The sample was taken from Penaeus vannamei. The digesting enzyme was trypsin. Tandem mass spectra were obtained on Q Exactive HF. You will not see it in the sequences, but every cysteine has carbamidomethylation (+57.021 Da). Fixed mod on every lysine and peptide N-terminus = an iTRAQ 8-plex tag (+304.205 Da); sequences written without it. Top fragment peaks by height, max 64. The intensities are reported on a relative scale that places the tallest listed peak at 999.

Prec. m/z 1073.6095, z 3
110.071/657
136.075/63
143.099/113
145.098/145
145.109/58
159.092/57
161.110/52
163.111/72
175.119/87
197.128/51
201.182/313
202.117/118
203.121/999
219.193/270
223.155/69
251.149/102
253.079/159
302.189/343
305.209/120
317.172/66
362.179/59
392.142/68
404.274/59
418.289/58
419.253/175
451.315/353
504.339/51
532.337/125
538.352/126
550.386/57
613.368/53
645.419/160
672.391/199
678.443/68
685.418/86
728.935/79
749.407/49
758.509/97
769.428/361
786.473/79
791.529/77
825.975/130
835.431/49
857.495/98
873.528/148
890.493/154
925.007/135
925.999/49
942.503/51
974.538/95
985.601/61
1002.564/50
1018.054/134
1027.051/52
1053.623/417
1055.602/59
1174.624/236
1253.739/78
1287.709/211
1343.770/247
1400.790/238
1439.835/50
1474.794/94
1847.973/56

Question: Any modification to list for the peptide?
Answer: No reportable modification.

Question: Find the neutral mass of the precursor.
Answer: Multiplying (m/z − 1.00728) by 3 gives a neutral mass of 3217.807 Da.

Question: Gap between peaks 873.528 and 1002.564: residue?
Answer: Difference 129.036, in line with glutamate (E) (residue mass 129.043).

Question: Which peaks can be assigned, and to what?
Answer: 451.32 y1+, 538.35 y2+, 685.42 y3+, 786.47 y4+, 857.50 y5+, 1053.62 y7+, 1253.74 y9+, 1439.84 y11+, 419.25 b1+, 532.34 b2+, 645.42 b3+, 758.51 b4+, 873.53 b5+, 1002.56 b6+, 1174.62 b8+, 1287.71 b9+, 1400.79 b10+, 769.43 b11++, 825.98 b12++, 890.49 b13++, 1027.05 b16++, 925.01 b14-H2O++, 974.54 b15-H2O++, 1018.05 b16-H2O++, 504.34 a2+, 197.13 PV internal, 223.16 IH-CO internal, 251.15 IH internal, 110.07 immonium H, 305.21 cleaved tag

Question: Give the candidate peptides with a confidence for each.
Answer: NLLLDEGDLIHIESVSLPVATFSK
Conf.: 99%

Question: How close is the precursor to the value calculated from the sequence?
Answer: We calculate m/z 1073.6093, so the error is +0.2 ppm.

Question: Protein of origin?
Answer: Ubiquitin fusion degradation protein 1 homolog (C7M84_014507, A0A423STA6), residues 97 to 120; number of other genes with the same peptide: 1.

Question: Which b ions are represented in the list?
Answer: b1, b2, b3, b4, b5, b6, b8, b9, b10, b11, b12, b13 and b16.

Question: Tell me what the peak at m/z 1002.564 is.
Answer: The m/z 1002.564 peak is b6+, meaning the first 6 residues (NLLLDE), charge 1+.